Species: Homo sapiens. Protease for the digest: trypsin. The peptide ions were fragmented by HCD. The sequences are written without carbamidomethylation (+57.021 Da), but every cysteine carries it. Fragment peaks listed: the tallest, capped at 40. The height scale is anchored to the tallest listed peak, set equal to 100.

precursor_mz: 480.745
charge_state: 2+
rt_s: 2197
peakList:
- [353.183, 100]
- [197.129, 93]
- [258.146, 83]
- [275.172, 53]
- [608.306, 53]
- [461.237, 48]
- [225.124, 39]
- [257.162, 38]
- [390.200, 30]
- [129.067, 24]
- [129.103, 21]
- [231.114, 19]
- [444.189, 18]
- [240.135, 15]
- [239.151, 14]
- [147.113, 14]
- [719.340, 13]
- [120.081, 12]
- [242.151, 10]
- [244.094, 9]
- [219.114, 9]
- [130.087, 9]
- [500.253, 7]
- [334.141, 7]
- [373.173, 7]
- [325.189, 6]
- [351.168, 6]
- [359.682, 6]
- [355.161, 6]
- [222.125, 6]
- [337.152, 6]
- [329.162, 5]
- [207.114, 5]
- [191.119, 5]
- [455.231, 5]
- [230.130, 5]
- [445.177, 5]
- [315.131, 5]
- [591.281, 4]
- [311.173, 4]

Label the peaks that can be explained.
353.183 = b(3), 197.129 = a(2), 258.146 = y(2)-17, 275.172 = y(2), 608.306 = y(5), 461.237 = y(4), 225.124 = b(2), 257.162 = y(2)-18, 390.200 = y(3), 129.103 = y(1)-18, 147.113 = y(1), 719.340 = y(6)-17, 120.081 = F immonium, 242.151 = IQ internal, 244.094 = DQ internal, 219.114 = FA internal, 130.087 = y(1)-17, 500.253 = b(4), 334.141 = FAD internal, 373.173 = y(3)-17, 325.189 = a(3), 359.682 = y(6)-18(2+), 207.114 = b(2)-18, 191.119 = FA-28 internal, 315.131 = ADQ internal, 591.281 = y(5)-17

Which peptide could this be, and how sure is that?
  [Gln->pyro-Glu]-QIQFADQK [0.99]

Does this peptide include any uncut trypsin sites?
No, none.

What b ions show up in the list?
b2, b3 and b4.

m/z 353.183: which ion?
m/z 353.183 is due to b(3), that is, the first 3 residues (QIQ), charge 1+.